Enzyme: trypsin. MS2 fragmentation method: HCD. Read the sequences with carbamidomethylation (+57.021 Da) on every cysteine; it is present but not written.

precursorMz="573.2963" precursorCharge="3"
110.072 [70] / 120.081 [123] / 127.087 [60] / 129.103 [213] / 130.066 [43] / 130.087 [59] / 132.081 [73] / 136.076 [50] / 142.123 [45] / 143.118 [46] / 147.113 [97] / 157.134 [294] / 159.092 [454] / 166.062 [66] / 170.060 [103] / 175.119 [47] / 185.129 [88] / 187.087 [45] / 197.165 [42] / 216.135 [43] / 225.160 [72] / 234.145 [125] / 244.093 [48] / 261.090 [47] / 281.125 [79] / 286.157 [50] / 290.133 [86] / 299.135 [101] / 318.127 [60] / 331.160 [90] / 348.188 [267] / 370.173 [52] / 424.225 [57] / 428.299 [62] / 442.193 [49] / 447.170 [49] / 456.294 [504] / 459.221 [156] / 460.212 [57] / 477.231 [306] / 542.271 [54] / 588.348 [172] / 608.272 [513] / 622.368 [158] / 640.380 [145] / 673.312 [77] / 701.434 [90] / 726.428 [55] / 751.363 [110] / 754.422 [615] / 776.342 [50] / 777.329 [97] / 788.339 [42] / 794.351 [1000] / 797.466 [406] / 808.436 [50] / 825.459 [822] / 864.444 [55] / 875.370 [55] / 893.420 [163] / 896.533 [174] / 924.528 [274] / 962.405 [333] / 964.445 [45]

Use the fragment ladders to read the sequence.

The precursor ion at m/z 573.2963 carries charge 3+, so its neutral mass is 1716.867 Da.

y-ion series, C-terminus onward, starting at 19.018 (water plus a proton):
y1 147.113: +128.095 = K
y2 234.145: +87.032 = S
y3 348.188: +114.043 = N
y4 477.231: +129.043 = E
y5 608.272: +131.041 = M
y6 794.351: +186.079 = W
y7 893.420: +99.069 = V
Final y -> MH+: 824.45 = a stretch of undetermined residues

b ions read from the N-terminal end; the starting point is a proton (1.007):
b? 456.294: +455.287 = a stretch of undetermined residues
b? 640.380: +184.086 = a gap consistent with P + S
b? 754.422: +114.042 = N
b? 825.459: +71.037 = A
b? 924.528: +99.069 = V

Result: <gap 455.287><gap 184.086>NAVWMENSK, incomplete where a mass is shown.

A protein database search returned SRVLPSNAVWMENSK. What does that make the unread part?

455.287 = SRVL (calculated 455.286)
184.086 = PS (calculated 184.085)
The peptide's calculated mass is 1716.862 Da.

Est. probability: 99%
Peak labels: 129.103 [y1-H2O+] | 130.087 [y1-NH3+] | 147.113 [y1+] | 159.092 [W immonium] | 216.135 [y2-H2O+] | 234.145 [y2+] | 244.093 [int. EN] | 261.090 [int. ME] | 281.125 [int. PSN-H2O] | 286.157 [int. VW] | 290.133 [int. WM-CO] | 299.135 [int. PSN] | 318.127 [int. WM] | 331.160 [y3-NH3+] | 348.188 [y3+] | 370.173 [int. PSNA] | 428.299 [a4+] | 447.170 [int. WME] | 456.294 [b4+] | 459.221 [y4-H2O+] | 477.231 [y4+] | 608.272 [y5+] | 622.368 [b6-H2O+] | 640.380 [b6+] | 726.428 [a7+] | 754.422 [b7+] | 776.342 [y6-H2O+] | 777.329 [y6-NH3+] | 794.351 [y6+] | 797.466 [a8+] | 808.436 [b8-NH3+] | 825.459 [b8+] | 893.420 [y7+] | 896.533 [a9+] | 924.528 [b9+]
Likely co-fragmented peptide: AISSDMYFGR, 2+, precursor 573.77. Ions: 175.119 [y1+] | 185.129 [b2+] | 542.271 [y4+] | 673.312 [y5+] | 788.339 [y6+] | 875.370 [y7+] | 962.405 [y8+]